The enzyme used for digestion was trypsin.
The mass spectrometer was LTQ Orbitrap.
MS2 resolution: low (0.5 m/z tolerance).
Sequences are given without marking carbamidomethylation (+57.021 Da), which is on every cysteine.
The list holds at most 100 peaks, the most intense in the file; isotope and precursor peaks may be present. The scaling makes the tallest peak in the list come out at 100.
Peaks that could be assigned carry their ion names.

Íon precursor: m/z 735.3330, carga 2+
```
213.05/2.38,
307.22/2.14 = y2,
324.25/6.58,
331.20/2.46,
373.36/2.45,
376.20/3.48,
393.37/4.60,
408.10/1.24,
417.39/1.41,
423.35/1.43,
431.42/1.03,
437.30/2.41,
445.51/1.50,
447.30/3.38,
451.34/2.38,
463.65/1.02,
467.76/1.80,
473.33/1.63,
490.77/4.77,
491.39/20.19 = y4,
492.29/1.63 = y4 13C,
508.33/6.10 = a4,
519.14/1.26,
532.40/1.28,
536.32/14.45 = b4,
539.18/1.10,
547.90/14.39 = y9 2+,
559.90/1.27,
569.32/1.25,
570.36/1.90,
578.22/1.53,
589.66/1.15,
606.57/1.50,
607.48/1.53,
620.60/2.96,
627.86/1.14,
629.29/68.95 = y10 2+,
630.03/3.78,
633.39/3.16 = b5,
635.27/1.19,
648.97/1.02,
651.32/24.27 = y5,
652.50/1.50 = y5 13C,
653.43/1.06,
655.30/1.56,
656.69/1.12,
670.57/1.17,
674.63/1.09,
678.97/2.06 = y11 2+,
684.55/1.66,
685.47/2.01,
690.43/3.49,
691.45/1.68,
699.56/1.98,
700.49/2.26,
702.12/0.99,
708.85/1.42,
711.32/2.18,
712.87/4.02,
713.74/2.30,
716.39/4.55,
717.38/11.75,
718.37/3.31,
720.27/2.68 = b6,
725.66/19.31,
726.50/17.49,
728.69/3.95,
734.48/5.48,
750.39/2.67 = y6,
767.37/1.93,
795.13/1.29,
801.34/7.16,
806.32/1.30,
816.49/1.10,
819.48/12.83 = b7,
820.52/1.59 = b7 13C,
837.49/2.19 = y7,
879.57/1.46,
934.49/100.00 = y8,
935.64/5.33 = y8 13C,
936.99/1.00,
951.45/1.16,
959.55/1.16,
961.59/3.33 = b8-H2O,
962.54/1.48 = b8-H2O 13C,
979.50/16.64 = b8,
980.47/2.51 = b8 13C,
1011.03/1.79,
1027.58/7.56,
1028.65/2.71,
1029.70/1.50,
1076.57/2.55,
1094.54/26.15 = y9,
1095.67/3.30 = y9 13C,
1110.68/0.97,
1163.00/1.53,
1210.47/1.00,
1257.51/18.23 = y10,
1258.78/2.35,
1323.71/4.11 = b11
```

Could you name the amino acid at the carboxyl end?
Lysine (K)

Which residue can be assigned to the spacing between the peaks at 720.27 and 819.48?
Peak-to-peak difference 99.21; matches valine (V), residue mass 99.07.

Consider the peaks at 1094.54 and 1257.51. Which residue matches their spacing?
The peaks are 162.97 apart, matching tyrosine (Y) with residue mass 163.06.

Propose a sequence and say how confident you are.
LVYCPSVCPSCK
Estimated confidence: almost certain

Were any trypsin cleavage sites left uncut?
No site was missed.

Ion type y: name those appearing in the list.
y2, y4, y5, y6, y7, y8, y9, y10 and y11.